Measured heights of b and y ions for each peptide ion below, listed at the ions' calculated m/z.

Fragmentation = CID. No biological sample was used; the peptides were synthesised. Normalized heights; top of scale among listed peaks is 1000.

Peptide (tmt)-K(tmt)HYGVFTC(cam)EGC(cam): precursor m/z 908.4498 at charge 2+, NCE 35
[1291.756,40] b7
[1229.471,160] y10
[1190.709,200] b6
[1092.412,80] y9
[1043.640,340] b5
[944.572,130] b4
[929.349,30] y8
[887.550,230] b3
[872.328,50] y7
[819.429,480] b10(2+)
[790.918,1000] b9(2+)
[773.259,100] y6
[726.397,190] b8(2+)
[724.487,250] b2
[646.382,130] b7(2+)
[626.191,60] y5
[595.858,310] b6(2+)
[587.428,260] b1
[525.143,80] y4
[522.324,210] b5(2+)
[365.113,20] y3

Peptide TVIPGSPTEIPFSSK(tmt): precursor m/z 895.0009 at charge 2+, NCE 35
[1475.794,30] y12
[1234.688,70] y9
[995.541,50] b10
[907.545,20] y6
[794.461,260] y5
[738.401,1000] y12(2+)
[652.366,10] b7
[617.848,20] y9(2+)
[555.314,10] b6

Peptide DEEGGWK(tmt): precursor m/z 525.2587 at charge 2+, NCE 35
[805.441,100] y5
[676.398,380] y4
[674.242,380] b6
[619.377,170] y3
[562.355,280] y2
[488.162,160] b5
[467.745,30] y6(2+)
[431.141,80] b4
[403.224,320] y5(2+)
[376.276,1000] y1
[374.119,150] b3
[245.077,140] b2

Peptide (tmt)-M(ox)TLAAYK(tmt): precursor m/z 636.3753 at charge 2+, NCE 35
[896.475,1000] b6
[895.545,400] y6
[794.497,290] y5
[733.412,220] b5
[681.413,820] y4
[662.374,240] b4
[610.376,880] y3
[591.337,510] b3
[539.339,710] y2
[478.253,190] b2
[397.752,10] y5(2+)
[377.206,660] b1
[376.276,550] y1

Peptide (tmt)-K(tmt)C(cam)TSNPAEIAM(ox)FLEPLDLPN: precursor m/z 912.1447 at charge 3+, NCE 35
[1253.160,1000] b18(2+)
[1204.592,20] y10
[1196.618,140] b17(2+)
[1139.105,80] b16(2+)
[1057.556,30] y9
[1034.036,660] b14(2+)
[969.515,370] b13(2+)
[848.506,10] b3
[839.439,100] b11(2+)
[797.404,100] y7
[765.921,40] b10(2+)
[747.459,10] b2
[730.403,50] b9(2+)
[673.861,40] b8(2+)
[668.361,150] y6
[609.339,10] b7(2+)
[525.294,10] b5(2+)

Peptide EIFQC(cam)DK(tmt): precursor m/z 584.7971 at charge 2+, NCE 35
[926.460,70] y5
[793.319,40] b6
[779.392,150] y4
[678.292,50] b5
[651.333,710] y3
[520.276,40] y6(2+)
[518.261,60] b4
[491.303,380] y2
[463.734,1000] y5(2+)
[390.202,190] b3
[376.276,190] y1
[243.134,30] b2

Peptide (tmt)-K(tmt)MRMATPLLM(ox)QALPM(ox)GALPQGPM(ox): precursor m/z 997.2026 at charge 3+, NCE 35
[1364.251,100] b21(2+)
[1335.740,150] b20(2+)
[1271.711,10] b19(2+)
[1223.185,1000] b18(2+)
[1214.591,20] y12
[1177.695,20] b6
[1166.643,160] b17(2+)
[1143.554,20] y11
[1131.124,10] b16(2+)
[1102.613,40] b15(2+)
[1030.470,120] y10
[980.569,260] b13(2+)
[933.417,100] y9
[924.027,100] b12(2+)
[888.509,40] b11(2+)
[874.570,10] b3
[824.479,30] b10(2+)
[786.381,10] y8
[750.962,20] b9(2+)
[694.420,20] b8(2+)
[658.323,20] y6
[589.351,10] b6(2+)
[587.428,30] b1
[545.239,180] y5
[320.127,20] y3

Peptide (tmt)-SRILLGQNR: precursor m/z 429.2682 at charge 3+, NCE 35
[997.636,23] b7
[869.577,23] b6
[813.494,136] y7
[812.556,11] b5
[700.410,205] y6
[699.471,34] b4
[587.326,602] y5
[586.387,45] b3
[556.343,955] b8(2+)
[499.321,557] b7(2+)
[485.301,227] y8(2+)
[474.242,1000] y4
[473.303,45] b2
[435.292,182] b6(2+)
[417.220,477] y3
[407.251,670] y7(2+)
[406.781,386] b5(2+)
[350.709,148] y6(2+)
[350.239,273] b4(2+)
[317.202,91] b1
[294.167,45] y5(2+)
[293.697,125] b3(2+)
[289.162,114] y2
[237.625,432] y4(2+)
[175.119,455] y1